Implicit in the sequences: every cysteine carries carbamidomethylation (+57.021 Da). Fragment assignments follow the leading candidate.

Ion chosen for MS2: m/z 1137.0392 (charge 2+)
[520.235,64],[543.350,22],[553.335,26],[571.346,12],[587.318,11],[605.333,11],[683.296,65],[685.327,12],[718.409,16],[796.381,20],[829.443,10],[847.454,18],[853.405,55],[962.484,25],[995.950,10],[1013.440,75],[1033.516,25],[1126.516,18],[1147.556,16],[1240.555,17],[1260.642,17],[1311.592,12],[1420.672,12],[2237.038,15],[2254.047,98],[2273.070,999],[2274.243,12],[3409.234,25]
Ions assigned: 520.235 (y4+), 683.296 (y5+), 796.381 (y6+), 853.405 (y7+), 1013.440 (y8+), 1126.516 (y9+), 1240.555 (y10+), 1311.592 (y11+), 571.346 (b6+), 718.409 (b7+), 847.454 (b8+), 962.484 (b9+), 1033.516 (b10+), 1147.556 (b11+), 1260.642 (b12+), 1420.672 (b13+), 553.335 (b6-H2O+), 829.443 (b8-H2O+), 543.350 (a6+), 2273.070 (parent+)
Likeliest peptide: LGLSSLFEDANLCGLYSEER (99%)
PTMs: only the fixed ones | Molecular formula: C98H153N25O35S | Precursor error: -1.9 ppm | Bonds covered: 11 of 19 | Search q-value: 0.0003 | From protein: Serpin peptidase inhibitor, clade G (C1 inhibitor), member 1 (serping1, A0A8C9Z060) | Location: 503-522 | Order taken from the database: L1-L6, S17-R20

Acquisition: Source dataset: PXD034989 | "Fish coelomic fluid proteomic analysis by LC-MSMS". For digestion, trypsin was used. Data were collected on timsTOF Pro.